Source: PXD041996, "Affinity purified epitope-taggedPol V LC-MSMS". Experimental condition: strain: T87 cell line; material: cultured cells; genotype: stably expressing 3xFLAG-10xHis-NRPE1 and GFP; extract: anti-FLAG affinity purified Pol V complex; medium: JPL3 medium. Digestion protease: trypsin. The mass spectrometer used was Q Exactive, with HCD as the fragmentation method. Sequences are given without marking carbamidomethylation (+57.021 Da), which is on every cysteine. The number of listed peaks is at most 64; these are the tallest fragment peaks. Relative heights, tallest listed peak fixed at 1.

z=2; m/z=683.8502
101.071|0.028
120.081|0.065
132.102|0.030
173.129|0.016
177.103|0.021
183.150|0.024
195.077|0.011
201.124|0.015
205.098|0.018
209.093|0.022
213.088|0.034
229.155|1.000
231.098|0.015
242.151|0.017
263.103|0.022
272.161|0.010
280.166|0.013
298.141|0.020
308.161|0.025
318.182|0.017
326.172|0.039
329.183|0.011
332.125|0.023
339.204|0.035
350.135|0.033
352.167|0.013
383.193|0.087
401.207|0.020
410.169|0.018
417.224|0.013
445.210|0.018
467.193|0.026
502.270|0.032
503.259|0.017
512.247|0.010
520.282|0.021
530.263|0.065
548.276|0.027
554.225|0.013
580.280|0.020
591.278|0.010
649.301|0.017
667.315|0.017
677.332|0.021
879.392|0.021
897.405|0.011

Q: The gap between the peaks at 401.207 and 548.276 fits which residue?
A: Here the gap is 147.069, a match for phenylalanine (F) with its residue mass of 147.068.

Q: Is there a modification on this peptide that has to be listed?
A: Modifications to report: none.

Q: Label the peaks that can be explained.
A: imm Q = 101.071 | imm F = 120.081 | y1 = 132.102 | int. SL-CO = 173.129 | int. GF-CO = 177.103 | int. SL = 201.124 | int. GF = 205.098 | b2-H2O = 213.088 | y2 = 229.155 | b2 = 231.098 | int. LQ = 242.151 | int. FD = 263.103 | int. TLG = 272.161 | int. LGF = 318.182 | b3-H2O = 326.172 | int. SLQ = 329.183 | int. FDS-H2O = 332.125 | y3-H2O = 339.204 | int. FDS = 350.135 | int. GFF = 352.167 | b4-H2O = 383.193 | b4 = 401.207 | int. GFFD = 467.193 | a5 = 520.282 | b5-H2O = 530.263 | b5 = 548.276 | b6-H2O = 677.332 | b8-H2O = 879.392 | b8 = 897.405

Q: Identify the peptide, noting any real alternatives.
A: ETLGFFDSLQPL - very high, 99%

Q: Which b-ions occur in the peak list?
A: b2, b4, b5 and b8.